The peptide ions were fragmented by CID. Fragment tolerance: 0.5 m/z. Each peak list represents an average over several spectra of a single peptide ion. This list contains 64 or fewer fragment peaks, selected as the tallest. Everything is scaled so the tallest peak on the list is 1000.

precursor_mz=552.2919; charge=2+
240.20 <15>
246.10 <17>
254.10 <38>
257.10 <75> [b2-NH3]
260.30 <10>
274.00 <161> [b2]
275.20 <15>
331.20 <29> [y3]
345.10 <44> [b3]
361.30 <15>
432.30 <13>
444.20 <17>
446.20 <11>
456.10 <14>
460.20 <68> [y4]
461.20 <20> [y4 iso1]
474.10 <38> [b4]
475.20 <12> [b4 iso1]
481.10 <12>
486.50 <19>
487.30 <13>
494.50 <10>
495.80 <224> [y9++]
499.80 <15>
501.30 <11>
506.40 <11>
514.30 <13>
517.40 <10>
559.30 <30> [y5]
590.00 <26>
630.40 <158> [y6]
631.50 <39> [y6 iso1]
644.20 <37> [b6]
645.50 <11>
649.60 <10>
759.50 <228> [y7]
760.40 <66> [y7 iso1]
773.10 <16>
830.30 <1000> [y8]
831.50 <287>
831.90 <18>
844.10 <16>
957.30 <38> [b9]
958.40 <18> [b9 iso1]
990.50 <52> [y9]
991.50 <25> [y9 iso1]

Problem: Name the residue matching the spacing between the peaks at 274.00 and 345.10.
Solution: Difference 71.10, in line with alanine (A) (residue mass 71.04).

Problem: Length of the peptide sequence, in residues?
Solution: It contains 10 residues.

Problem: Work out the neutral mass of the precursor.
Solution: 1102.569 Da = 2 × (m/z − 1.00728).

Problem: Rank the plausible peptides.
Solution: LC[Carbamidomethyl]AEAVEALK
Reliability: near certain

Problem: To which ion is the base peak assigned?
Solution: The ion observed at m/z 830.30 is y8. It represents the last 8 residues (AEAVEALK), charge 1+.